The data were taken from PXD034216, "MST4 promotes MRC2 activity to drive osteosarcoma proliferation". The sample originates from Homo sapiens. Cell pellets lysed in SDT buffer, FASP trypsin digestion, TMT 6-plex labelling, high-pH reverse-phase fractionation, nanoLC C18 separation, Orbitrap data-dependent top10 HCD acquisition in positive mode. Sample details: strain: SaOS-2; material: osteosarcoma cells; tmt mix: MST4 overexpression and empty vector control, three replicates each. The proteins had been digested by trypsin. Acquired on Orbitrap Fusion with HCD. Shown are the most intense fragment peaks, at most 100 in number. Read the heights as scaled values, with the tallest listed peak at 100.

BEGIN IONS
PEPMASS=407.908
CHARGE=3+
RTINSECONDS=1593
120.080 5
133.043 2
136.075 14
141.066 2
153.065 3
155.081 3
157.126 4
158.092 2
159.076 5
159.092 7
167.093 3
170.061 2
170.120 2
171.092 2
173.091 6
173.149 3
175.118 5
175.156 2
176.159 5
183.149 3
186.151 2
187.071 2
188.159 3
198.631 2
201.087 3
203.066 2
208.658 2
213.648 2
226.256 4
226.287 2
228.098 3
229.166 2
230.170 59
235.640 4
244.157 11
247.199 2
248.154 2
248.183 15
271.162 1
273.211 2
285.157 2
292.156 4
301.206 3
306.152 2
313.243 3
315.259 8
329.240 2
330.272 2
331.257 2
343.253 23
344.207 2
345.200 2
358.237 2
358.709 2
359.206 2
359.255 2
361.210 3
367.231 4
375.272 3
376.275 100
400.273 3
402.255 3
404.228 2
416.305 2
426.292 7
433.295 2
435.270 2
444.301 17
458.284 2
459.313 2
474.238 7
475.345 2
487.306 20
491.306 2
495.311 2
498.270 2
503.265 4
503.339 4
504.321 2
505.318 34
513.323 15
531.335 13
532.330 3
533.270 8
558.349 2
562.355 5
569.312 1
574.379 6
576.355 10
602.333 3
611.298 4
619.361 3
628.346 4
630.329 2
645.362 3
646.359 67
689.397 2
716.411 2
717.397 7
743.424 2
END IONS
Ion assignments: 376.275 [y1+] | 505.318 [y2+] | 576.355 [y3+] | 343.253 [b1+] | 444.301 [b2+] | 531.335 [b3+] | 646.359 [b4+] | 717.397 [b5+] | 487.306 [y2-H2O+] | 244.157 [y2-H2O++] | 558.349 [y3-H2O+] | 426.292 [b2-H2O+] | 513.323 [b3-H2O+] | 628.346 [b4-H2O+] | 315.259 [a1+] | 416.305 [a2+] | 503.339 [a3+] | 689.397 [a5+] | 159.076 [DA-CO internal] | 173.091 [AE-CO internal] | 187.071 [DA internal] | 201.087 [AE internal] | 203.066 [SD internal] | 230.170 [cleaved tag]
Peptide: (+229.16)-LTSDAEK(+229.16) (near certain)
Elemental formula: C47[13C]8H94N10[15N]2O18
Monoisotopic mass: 1220.7018 Da
Backbone bonds with an ion: 6 of 6
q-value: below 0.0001
Precursor neutral mass: 1220.702 Da
Residues the ladder does not order: none